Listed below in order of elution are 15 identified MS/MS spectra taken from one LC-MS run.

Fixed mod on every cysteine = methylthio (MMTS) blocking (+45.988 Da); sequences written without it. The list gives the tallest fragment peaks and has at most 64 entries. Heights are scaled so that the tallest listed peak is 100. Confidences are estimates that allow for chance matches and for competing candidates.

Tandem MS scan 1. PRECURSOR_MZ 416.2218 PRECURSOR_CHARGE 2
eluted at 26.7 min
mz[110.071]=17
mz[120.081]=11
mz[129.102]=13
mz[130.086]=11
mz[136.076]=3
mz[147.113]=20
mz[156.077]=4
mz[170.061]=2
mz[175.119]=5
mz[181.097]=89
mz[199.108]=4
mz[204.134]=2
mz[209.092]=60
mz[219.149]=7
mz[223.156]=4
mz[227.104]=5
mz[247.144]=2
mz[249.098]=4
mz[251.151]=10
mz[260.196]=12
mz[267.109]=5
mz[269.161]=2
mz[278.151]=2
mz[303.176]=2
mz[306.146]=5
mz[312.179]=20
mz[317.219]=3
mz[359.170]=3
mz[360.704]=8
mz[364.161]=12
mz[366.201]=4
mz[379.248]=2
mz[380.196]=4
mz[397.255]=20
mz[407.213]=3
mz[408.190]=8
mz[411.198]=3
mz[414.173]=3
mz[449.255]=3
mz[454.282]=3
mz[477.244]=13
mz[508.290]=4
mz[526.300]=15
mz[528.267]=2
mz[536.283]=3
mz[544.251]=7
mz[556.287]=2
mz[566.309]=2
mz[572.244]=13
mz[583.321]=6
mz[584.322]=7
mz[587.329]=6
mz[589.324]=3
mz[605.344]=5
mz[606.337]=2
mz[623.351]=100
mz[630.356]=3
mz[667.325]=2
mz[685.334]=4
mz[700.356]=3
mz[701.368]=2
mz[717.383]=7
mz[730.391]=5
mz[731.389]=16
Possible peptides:
- [Gln->pyro-Glu]-QPPEHLK	confident, 99%
Modified residues: cyclisation to pyroglutamate on the N-terminus
Assignments: imm H (110.071), y_1-H2O (129.102), y_1-NH3 (130.086), y_1 (147.113), a_2 (181.097), internal-PE-CO (199.108), b_2 (209.092), internal-HL-CO (223.156), internal-PE (227.104), internal-EH-H2O (249.098), internal-HL (251.151), y_2 (260.196), internal-EH (267.109), a_3 (278.151), y_5-H2O^2 (303.176), b_3 (306.146), y_5^2 (312.179), y_6^2 (360.704), internal-PEH (364.161), y_3-H2O (379.248), internal-EHL (380.196), y_3 (397.255), prec-H2O^2 (407.213), internal-PEHL (477.244), y_4-H2O (508.290), y_4 (526.300), a_5 (544.251), b_5 (572.244), y_5-H2O (605.344), y_5 (623.351), b_6-H2O (667.325), b_6 (685.334)

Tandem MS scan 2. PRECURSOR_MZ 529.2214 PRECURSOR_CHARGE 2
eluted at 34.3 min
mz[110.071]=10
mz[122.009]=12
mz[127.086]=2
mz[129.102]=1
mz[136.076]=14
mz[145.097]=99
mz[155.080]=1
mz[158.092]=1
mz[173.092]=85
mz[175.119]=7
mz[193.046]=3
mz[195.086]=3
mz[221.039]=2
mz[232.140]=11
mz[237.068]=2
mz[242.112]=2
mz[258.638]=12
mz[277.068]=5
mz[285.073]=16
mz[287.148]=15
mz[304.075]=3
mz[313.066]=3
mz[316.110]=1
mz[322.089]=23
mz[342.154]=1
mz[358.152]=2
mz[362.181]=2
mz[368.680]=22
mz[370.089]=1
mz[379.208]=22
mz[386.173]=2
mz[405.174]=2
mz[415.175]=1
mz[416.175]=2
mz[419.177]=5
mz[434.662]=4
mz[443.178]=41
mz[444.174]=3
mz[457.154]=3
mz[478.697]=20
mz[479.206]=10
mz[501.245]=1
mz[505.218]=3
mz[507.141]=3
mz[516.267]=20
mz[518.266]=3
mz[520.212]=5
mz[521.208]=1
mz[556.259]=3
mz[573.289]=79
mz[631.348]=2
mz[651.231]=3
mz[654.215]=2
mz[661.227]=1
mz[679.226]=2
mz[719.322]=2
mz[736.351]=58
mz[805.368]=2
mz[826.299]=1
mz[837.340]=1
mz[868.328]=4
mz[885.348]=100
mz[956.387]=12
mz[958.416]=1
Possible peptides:
- TACYGHFGR	confident, 99%
Modified residues: only the fixed ones
Assignments: imm H (110.071), imm Y (136.076), a_2 (145.097), b_2-H2O (155.080), y_1-NH3 (158.092), b_2 (173.092), y_1 (175.119), internal-AC-CO (193.046), internal-GH (195.086), internal-AC (221.039), y_2 (232.140), y_4^2 (258.638), internal-CY-CO (285.073), y_5^2 (287.148), b_3-H2O (304.075), internal-CY (313.066), b_3 (322.089), internal-GHF (342.154), internal-YGH (358.152), y_3-NH3 (362.181), y_6^2 (368.680), internal-CYG (370.089), y_3 (379.208), y_7-NH3^2 (434.662), y_7^2 (443.178), y_8^2 (478.697), internal-YGHF (505.218), y_4 (516.267), prec-H2O^2 (520.212), y_5-NH3 (556.259), y_5 (573.289), b_6-H2O (661.227), b_6 (679.226), y_6-NH3 (719.322), y_6 (736.351), b_7 (826.299), y_7-NH3 (868.328), y_7 (885.348), y_8 (956.387)

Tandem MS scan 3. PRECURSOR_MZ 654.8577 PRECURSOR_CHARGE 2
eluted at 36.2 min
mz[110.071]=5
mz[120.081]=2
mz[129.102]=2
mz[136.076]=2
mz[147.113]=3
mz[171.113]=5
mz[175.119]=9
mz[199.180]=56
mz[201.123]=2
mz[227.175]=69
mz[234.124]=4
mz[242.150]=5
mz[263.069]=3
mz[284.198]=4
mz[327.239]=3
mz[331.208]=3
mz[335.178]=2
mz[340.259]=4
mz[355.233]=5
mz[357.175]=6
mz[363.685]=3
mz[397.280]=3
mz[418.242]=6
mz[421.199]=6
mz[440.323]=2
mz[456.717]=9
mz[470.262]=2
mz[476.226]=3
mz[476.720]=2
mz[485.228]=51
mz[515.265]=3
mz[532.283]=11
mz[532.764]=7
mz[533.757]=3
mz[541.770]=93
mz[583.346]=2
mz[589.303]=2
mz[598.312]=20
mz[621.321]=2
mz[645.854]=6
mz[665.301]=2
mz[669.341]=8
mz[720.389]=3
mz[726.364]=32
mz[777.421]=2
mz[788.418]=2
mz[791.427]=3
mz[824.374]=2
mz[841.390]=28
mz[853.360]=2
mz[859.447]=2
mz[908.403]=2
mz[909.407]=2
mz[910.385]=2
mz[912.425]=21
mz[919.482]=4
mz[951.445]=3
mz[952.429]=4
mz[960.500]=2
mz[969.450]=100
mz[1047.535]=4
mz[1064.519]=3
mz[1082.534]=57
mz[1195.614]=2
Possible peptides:
- LLIGADGHNSGVR	confident, 99%
Modified residues: none
Assignments: imm H (110.071), internal-IG (171.113), y_1 (175.119), a_2 (199.180), b_2 (227.175), internal-IGA (242.150), internal-LIG (284.198), y_3 (331.208), y_6^2 (335.178), b_3 (340.259), internal-LIGA (355.233), internal-IGAD (357.175), y_7^2 (363.685), b_4 (397.280), y_4 (418.242), y_8^2 (421.199), y_9^2 (456.717), y_10-H2O^2 (476.226), y_10^2 (485.228), y_5 (532.283), y_11-H2O^2 (532.764), y_11^2 (541.770), b_6 (583.346), y_12-H2O^2 (589.303), y_12^2 (598.312), prec-H2O^2 (645.854), y_6 (669.341), y_7 (726.364), b_8 (777.421), y_8 (841.390), y_9 (912.425), y_10-H2O (951.445), y_10-NH3 (952.429), y_10 (969.450), y_11-H2O (1064.519), y_11 (1082.534), y_12 (1195.614)
Likely also present: M[Oxidation]DSTANEVEAVK (2+), giving y_1 (147.113), b_2 (263.069), y_7 (788.418), y_8 (859.447), y_9 (960.500), y_10 (1047.535)

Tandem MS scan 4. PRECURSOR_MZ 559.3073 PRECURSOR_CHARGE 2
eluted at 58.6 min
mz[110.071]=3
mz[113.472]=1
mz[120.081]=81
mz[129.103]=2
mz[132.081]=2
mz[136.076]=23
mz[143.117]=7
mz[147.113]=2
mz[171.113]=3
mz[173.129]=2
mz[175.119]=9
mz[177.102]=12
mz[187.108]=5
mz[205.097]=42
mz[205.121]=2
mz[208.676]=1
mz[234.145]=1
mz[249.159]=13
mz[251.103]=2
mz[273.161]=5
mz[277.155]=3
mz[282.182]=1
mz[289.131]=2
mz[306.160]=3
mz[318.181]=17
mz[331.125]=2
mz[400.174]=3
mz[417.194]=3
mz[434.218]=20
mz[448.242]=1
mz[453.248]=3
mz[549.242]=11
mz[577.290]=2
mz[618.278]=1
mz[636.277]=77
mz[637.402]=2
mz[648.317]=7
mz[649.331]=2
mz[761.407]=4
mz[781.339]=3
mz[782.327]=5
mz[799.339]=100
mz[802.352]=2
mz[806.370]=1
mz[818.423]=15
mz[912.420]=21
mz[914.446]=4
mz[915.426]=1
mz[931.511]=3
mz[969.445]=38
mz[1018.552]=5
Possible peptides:
- VSLGLAEDVSK	fairly confident, 90%
Modified residues: none
Assignments: y_1-H2O (129.103), y_1 (147.113), b_2 (187.108), y_2 (234.145), b_3-H2O (282.182), y_4 (448.242), y_5 (577.290), y_6 (648.317), y_7 (761.407), y_8 (818.423), y_9 (931.511), y_10 (1018.552)
Likely also present: FGLYSDQMR (2+), giving y_1 (175.119), b_2 (205.097), y_2 (306.160), b_3 (318.181), y_3 (434.218), y_4 (549.242), y_5 (636.277), y_6 (799.339), y_7 (912.420), y_8 (969.445)

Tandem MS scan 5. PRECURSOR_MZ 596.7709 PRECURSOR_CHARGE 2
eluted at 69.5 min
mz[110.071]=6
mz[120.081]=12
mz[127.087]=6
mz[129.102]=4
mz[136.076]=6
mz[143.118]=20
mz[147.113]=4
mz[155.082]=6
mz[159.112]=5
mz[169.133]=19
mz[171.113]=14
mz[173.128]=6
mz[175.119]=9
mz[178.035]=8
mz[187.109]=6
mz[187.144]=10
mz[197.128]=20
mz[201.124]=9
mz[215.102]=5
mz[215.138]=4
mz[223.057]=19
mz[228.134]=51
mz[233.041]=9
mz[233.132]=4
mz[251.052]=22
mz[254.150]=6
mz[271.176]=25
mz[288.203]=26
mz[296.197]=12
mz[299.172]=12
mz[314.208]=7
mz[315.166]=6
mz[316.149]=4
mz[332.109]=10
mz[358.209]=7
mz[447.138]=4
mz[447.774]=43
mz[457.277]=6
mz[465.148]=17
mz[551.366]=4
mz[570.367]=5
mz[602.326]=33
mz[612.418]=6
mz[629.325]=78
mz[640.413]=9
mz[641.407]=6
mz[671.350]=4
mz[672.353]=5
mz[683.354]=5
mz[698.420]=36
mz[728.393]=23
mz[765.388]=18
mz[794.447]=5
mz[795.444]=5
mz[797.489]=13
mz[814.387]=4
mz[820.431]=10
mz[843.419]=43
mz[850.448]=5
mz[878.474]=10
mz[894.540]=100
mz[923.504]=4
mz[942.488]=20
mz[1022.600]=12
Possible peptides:
- CTVDVPEDLR	confident, 99%
Modified residues: only the fixed ones
Assignments: y_1 (175.119), a_2 (223.057), b_2-H2O (233.041), b_2 (251.052), y_2-NH3 (271.176), y_2 (288.203), y_5^2 (315.166), internal-TVD (316.149), b_3-H2O (332.109), b_4-H2O (447.138), b_4 (465.148), y_5 (629.325), y_6 (728.393), y_7 (843.419), y_8 (942.488)
Likely also present: GLGAPVGALVGGPK (2+), giving y_1 (147.113), b_2 (171.113), b_3 (228.134), b_4 (299.172), y_4 (358.209), y_5 (457.277), y_8 (698.420), y_9 (797.489), y_10 (894.540), y_12 (1022.600)

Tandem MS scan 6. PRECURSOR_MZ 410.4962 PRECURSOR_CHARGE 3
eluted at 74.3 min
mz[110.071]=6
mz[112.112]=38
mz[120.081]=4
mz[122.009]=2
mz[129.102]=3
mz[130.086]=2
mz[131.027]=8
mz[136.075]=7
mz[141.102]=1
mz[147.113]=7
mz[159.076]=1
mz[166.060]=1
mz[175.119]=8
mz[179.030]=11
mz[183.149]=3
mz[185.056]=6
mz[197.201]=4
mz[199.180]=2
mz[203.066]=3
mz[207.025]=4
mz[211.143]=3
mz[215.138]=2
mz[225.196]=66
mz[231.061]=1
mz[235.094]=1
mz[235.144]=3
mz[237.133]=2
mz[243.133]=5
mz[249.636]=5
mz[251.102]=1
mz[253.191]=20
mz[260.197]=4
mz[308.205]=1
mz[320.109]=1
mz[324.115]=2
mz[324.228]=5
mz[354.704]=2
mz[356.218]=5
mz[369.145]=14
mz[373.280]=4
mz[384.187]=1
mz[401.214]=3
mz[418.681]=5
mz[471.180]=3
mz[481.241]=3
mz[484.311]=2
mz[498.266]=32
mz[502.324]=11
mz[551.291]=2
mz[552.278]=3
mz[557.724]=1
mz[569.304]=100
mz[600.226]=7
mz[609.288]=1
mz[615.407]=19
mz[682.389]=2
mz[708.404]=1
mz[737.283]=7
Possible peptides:
- DDYVHEFCR	fairly confident, 90%
Modified residues: only the fixed ones
Assignments: imm H (110.071), imm F (120.081), imm Y (136.075), y_1 (175.119), a_2 (203.066), b_2 (231.061), y_2 (324.115), y_5^2 (369.145), y_6^2 (418.681), y_3 (471.180), y_8^2 (557.724), y_4 (600.226), y_5 (737.283)
Likely also present: GCLELIK (2+), giving y_1 (147.113), b_2 (207.025), y_2 (260.197), b_3 (320.109), y_3 (373.280), y_4 (502.324), y_5 (615.407)

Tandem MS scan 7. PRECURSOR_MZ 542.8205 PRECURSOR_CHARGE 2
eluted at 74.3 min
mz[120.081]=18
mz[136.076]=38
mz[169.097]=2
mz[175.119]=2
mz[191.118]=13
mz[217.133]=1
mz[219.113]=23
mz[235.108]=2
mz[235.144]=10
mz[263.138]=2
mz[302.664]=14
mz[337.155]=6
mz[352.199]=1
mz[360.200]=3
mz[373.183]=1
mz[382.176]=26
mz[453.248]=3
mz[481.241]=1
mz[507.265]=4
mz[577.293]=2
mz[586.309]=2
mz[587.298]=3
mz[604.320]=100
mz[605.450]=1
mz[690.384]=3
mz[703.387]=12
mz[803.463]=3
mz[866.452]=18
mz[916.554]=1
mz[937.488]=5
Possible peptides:
- APILLSSLDR	fairly confident, 90%
Modified residues: none
Assignments: b_2 (169.097), y_1 (175.119), y_5 (577.293), y_6 (690.384), y_7 (803.463), y_8 (916.554)

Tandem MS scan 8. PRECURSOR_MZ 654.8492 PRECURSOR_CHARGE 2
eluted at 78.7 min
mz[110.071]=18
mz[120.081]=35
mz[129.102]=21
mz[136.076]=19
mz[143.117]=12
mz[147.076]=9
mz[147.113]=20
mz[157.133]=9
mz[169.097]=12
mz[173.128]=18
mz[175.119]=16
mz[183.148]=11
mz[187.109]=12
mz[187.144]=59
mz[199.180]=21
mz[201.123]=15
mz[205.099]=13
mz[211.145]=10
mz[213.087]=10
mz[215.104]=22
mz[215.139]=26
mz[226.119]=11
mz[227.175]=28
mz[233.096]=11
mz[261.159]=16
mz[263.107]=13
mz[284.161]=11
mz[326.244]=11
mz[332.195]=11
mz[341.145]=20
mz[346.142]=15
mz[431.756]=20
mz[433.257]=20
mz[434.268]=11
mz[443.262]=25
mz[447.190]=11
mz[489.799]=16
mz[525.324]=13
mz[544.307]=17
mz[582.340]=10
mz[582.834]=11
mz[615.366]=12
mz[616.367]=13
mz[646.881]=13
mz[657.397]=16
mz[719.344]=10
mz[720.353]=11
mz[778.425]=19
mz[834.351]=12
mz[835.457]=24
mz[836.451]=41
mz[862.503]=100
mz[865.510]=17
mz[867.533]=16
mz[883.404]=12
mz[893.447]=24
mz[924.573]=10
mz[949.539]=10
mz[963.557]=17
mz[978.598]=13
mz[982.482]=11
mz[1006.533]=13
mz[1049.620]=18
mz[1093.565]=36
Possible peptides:
- VDMTPAYGLTLK	fairly confident, 90%
Modified residues: none
Assignments: y_1-H2O (129.102), imm Y (136.076), y_1 (147.113), a_2 (187.109), b_2 (215.104), b_3 (346.142), y_8^2 (431.756), b_4 (447.190), y_8 (862.503), y_9 (963.557)

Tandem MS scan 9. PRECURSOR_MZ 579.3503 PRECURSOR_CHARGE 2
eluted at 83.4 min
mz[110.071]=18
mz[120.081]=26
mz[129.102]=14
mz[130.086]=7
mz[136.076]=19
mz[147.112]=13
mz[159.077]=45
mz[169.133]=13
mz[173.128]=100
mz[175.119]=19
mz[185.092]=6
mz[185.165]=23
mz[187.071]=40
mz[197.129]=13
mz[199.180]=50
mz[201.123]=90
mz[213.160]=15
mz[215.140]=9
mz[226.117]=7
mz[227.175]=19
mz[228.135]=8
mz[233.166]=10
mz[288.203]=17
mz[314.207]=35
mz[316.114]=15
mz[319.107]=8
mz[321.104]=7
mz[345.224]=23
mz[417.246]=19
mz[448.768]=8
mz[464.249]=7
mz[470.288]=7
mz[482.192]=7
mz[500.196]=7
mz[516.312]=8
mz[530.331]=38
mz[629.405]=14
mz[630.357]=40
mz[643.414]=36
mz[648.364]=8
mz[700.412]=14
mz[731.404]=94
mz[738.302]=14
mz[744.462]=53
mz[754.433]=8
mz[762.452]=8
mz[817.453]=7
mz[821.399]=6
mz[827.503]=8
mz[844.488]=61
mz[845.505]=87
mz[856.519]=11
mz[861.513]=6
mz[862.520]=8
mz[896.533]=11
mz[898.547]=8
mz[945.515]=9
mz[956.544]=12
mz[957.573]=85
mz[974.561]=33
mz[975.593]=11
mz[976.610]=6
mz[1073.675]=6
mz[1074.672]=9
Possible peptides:
- TVLLTGLDGIR	confident, 99%
Modified residues: none
Assignments: a_2 (173.128), y_1 (175.119), b_2 (201.123), y_2 (288.203), b_3 (314.207), y_3 (345.224), y_9-H2O^2 (470.288), y_6 (630.357), y_7 (731.404), y_8 (844.488), y_9 (957.573)

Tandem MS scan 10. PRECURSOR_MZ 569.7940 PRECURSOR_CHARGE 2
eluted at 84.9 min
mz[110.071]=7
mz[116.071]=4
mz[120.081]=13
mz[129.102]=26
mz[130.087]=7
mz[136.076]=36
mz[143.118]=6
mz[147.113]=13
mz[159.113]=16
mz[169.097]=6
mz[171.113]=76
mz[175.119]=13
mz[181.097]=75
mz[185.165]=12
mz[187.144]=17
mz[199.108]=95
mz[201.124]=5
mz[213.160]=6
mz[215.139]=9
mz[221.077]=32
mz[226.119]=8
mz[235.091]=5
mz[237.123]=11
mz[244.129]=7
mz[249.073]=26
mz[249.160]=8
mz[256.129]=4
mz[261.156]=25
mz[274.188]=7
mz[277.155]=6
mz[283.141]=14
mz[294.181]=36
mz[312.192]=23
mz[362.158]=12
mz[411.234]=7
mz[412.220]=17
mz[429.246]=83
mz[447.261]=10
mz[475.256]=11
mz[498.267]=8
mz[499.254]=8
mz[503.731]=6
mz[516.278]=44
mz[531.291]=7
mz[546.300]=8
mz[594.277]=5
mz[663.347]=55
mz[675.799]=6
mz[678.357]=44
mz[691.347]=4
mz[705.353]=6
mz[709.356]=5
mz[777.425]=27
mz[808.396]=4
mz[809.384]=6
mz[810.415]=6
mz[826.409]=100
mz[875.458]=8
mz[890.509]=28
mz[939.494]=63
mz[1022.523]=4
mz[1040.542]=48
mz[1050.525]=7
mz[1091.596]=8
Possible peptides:
- CVLVFEQVR	confident, 99%
Modified residues: only the fixed ones
Assignments: imm F (120.081), y_1 (175.119), a_2 (221.077), b_2 (249.073), y_2 (274.188), b_3 (362.158), y_4 (531.291), y_5 (678.357), y_6 (777.425), y_7 (890.509)

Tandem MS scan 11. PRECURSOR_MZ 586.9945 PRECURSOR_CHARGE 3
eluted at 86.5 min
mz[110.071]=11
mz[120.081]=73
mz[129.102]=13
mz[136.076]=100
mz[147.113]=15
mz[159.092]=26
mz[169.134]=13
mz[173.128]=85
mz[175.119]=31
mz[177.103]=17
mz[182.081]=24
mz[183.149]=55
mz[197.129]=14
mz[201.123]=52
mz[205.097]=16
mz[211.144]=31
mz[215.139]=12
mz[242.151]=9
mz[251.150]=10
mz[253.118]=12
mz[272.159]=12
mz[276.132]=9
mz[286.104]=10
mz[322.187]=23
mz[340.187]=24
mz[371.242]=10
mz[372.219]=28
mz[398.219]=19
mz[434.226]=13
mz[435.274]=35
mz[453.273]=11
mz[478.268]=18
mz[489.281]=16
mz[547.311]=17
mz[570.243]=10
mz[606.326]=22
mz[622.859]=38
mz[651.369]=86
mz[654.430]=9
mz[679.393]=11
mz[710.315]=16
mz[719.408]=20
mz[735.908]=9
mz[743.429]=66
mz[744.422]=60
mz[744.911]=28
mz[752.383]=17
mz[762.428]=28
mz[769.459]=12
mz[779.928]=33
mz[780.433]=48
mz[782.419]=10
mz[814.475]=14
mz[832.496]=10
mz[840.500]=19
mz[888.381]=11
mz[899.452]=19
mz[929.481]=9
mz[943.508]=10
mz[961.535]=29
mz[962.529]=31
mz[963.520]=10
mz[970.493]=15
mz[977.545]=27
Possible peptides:
- SLAWGPGLHADAVLPVR	confident, 99%
Modified residues: none
Assignments: imm H (110.071), imm W (159.092), a_2 (173.128), y_1 (175.119), b_2 (201.123), b_3 (272.159), internal-LHA (322.187), y_3 (371.242), y_9^2 (489.281), y_12^2 (622.859), y_13^2 (651.369), y_6 (654.430), y_7 (769.459), y_15^2 (779.928), y_15^2 13C (780.433), b_8 (782.419), y_8 (840.500), y_9 (977.545)

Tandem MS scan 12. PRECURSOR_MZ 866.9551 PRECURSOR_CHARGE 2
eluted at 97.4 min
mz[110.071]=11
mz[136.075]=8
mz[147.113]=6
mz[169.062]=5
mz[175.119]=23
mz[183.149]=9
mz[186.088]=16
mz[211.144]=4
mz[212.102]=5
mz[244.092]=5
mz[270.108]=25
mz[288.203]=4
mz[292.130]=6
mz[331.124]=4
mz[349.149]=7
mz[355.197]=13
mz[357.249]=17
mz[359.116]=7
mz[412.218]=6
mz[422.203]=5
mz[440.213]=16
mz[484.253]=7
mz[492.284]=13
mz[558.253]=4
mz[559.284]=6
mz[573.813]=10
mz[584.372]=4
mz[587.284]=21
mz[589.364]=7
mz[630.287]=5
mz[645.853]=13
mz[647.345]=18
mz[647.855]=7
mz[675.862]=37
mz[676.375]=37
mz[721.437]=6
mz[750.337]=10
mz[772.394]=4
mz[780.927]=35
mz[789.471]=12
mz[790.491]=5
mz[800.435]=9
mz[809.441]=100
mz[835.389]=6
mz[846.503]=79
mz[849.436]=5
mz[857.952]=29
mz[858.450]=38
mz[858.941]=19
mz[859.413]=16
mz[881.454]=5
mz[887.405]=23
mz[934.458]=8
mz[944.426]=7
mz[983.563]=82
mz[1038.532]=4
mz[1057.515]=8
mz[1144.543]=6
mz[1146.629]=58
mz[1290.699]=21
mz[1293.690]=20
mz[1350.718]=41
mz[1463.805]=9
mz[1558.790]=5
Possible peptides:
- DGPLGFYHGLSSTLLR	confident, 99%
Modified residues: none
Assignments: imm H (110.071), imm Y (136.075), y_1 (175.119), internal-PL-CO (183.149), internal-PL (211.144), b_3 (270.108), y_2 (288.203), a_5 (412.218), b_5-H2O (422.203), b_5 (440.213), y_9^2 (492.284), a_6 (559.284), y_10^2 (573.813), b_6 (587.284), y_5 (589.364), y_11^2 (647.345), y_12^2 (675.862), b_7 (750.337), y_14^2 (780.927), y_15-H2O^2 (800.435), y_15^2 (809.441), y_8 (846.503), prec-H2O^2 (857.952), prec-NH3^2 (858.450), a_8 (859.413), b_8 (887.405), b_9 (944.426), y_9 (983.563), b_10 (1057.515), b_11 (1144.543), y_10 (1146.629), y_11 (1293.690), y_12 (1350.718), y_13 (1463.805), b_15 (1558.790)

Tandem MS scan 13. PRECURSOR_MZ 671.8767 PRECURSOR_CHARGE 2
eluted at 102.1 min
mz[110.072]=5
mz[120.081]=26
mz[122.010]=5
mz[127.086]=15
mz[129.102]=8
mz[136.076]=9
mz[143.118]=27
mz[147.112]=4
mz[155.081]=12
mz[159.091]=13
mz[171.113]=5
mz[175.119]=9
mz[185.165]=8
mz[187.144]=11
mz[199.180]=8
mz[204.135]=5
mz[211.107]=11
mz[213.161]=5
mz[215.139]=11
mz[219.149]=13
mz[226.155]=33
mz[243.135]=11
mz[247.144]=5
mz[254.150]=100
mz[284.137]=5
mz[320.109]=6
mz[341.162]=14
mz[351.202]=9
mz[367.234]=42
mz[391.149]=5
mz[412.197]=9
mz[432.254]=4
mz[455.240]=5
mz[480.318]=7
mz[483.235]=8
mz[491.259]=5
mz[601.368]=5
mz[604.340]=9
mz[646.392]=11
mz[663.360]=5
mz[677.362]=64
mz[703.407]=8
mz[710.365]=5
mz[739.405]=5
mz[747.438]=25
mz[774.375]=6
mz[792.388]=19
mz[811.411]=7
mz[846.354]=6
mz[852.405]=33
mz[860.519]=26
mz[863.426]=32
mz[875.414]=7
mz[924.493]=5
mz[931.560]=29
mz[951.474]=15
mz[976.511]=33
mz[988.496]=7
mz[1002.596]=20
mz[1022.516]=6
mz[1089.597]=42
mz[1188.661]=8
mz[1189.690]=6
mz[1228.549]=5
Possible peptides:
- GPWAALTTLSGLR	confident, 99%
Modified residues: none
Assignments: a_2 (127.086), b_2 (155.081), imm W (159.091), y_1 (175.119), b_3 (341.162), b_4 (412.197), y_4 (432.254), a_5 (455.240), b_5 (483.235), y_6 (646.392), prec-NH3^2 (663.360), y_7 (747.438), y_8 (860.519), y_9 (931.560), y_10 (1002.596), y_11 (1188.661)
Likely also present: LGCAVCVLTGASR (2+), giving b_2 (171.113), b_3 (320.109), b_4 (391.149), y_5 (491.259), y_6 (604.340), y_7 (703.407), y_8 (852.405), y_9 (951.474), y_10 (1022.516)

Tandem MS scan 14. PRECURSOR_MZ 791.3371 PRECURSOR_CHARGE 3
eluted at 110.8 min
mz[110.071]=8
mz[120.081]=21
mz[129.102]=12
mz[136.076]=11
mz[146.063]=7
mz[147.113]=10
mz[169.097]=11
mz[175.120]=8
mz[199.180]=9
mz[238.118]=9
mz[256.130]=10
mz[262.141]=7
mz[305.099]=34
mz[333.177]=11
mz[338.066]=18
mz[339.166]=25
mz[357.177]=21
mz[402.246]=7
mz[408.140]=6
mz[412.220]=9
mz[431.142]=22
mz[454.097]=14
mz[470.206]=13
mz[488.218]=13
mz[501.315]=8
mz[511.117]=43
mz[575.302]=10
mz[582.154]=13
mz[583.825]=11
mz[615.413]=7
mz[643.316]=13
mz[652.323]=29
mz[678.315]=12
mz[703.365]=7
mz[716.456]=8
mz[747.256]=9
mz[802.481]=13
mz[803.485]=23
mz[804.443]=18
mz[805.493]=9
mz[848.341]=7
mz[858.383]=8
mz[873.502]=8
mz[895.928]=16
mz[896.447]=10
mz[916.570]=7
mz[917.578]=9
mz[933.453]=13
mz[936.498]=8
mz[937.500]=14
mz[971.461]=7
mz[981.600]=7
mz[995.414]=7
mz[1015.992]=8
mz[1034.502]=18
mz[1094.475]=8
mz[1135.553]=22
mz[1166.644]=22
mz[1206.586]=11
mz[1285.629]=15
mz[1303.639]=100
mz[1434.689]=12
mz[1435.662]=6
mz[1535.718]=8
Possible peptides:
- [Acetyl]-MMCGAPSATMPATTETQEIADK	confident, 99%
Modified residues: acetylation on the N-terminus
Assignments: y_1-H2O (129.102), a_1 (146.063), y_1 (147.113), internal-AP (169.097), internal-APS-H2O (238.118), internal-APS (256.130), y_2 (262.141), b_2 (305.099), y_3 (333.177), internal-MCG (338.066), internal-PSAT (357.177), b_3 (454.097), internal-PSATM (488.218), b_4 (511.117), y_5 (575.302), b_5 (582.154), y_12-H2O^2 (643.316), y_12^2 (652.323), y_6 (703.365), y_17^2 (895.928), y_8 (933.453), y_9 (1034.502), y_10 (1135.553), y_11 (1206.586), y_12-H2O (1285.629), y_12 (1303.639), y_13 (1434.689), y_14 (1535.718)

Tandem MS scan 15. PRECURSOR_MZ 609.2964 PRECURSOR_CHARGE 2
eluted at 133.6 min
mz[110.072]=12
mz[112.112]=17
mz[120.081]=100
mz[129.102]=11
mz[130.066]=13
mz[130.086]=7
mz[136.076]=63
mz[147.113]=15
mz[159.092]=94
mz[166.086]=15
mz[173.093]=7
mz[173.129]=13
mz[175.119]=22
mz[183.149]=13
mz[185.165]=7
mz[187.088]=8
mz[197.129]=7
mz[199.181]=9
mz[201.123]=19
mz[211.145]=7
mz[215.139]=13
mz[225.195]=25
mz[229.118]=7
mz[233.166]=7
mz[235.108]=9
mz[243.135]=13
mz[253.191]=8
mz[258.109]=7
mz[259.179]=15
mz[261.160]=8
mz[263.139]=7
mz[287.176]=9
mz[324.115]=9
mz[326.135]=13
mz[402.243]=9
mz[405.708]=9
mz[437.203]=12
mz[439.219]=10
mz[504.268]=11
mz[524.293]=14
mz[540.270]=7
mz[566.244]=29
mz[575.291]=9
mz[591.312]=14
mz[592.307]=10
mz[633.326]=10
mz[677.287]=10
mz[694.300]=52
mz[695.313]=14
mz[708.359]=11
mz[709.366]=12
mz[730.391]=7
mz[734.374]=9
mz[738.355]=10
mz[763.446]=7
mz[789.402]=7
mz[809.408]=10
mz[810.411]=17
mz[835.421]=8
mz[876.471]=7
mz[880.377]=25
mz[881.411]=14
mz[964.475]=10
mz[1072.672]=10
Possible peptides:
- [Gln->pyro-Glu]-QLLWQELCR	confident, 99%
Modified residues: cyclisation to pyroglutamate on the N-terminus
Assignments: imm W (159.092), y_1 (175.119), a_2 (197.129), y_2 (324.115), y_3 (437.203), b_4 (524.293), y_4 (566.244), y_5-NH3 (677.287), y_5 (694.300), b_7-H2O (876.471), y_6 (880.377)

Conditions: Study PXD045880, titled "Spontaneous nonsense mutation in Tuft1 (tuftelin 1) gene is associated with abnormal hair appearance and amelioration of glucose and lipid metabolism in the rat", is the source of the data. Species: Rattus norvegicus. Liver powder solubilised in 1% SDS, reduced with TCEP, alkylated with MMTS, SP4 cleanup, Lys-C/trypsin digestion, C18 desalting; 50 cm C18 nanoLC, 120 min gradient, Orbitrap Exploris 480 DDA with FAIMS (-40/-60 V). Sample details: strain: BXH6 recombinant inbred; material: liver; genotype: Tuft1 nonsense mutant. Digestion of the proteins employed trypsin. Fragment spectra were generated by HCD and measured on Orbitrap Exploris 480.